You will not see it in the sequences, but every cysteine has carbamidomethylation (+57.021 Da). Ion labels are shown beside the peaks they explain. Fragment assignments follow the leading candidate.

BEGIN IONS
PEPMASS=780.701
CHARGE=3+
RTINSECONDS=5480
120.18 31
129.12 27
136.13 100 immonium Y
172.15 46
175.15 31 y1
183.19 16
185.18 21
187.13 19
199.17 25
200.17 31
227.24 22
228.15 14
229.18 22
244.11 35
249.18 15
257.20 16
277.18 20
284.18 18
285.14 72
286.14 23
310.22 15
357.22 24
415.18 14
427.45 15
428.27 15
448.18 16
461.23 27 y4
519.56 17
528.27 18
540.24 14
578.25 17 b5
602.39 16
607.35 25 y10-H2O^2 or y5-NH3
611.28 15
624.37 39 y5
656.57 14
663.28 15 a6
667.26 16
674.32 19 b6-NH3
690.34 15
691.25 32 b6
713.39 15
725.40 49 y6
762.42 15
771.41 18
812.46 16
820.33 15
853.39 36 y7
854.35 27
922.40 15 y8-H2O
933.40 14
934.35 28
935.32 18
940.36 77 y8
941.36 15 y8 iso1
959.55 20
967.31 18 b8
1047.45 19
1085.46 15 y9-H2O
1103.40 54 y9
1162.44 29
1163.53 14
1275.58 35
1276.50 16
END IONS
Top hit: YDANNIYLAAQYSQTYNATR [near certain]
Modifications: none
Chemical formula: C103H150N28O35
Intensity explained: 37%
Order not shown by the fragments: Y1-N5, Y7-L8, A9-Q11, N17-T19

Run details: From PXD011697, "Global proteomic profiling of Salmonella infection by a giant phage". Sample origin: Salmonella phage SPN3US. Sample conditions: material: cells; medium: M9CA medium with glucose. The proteins underwent trypsin digestion. Instrument: Orbitrap Fusion Lumos. The fragment scans are low resolution (about ±0.5 m/z).